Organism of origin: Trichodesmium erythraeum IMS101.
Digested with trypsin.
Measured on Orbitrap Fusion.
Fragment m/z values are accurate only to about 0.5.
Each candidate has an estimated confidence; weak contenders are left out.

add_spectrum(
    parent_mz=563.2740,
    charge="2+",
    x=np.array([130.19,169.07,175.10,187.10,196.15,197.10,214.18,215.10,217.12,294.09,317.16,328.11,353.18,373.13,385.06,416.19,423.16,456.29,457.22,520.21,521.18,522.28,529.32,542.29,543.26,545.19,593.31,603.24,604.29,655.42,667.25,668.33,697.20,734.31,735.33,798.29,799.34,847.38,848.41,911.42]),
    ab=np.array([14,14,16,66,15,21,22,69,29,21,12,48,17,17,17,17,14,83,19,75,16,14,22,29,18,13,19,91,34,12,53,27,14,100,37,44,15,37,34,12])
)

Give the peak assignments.
175.10 y1+ | 423.16 y3+ | 520.21 y4+ | 667.25 y5+ | 798.29 y6+ | 911.42 y7+ | 456.29 y7++ | 215.10 b2+ | 328.11 b3+ | 197.10 b2-H2O+ | 187.10 a2+ | 521.18 y4+ isotope | 668.33 y5+ isotope | 799.34 y6+ isotope

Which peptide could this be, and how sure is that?
1. DVIMFPTM[Oxidation]R	99%

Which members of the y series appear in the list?
y1, y3, y4, y5, y6 and y7.

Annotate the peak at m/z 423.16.
Peak m/z 423.16 -> y3+: the last 3 residues (TMR), charge 1+.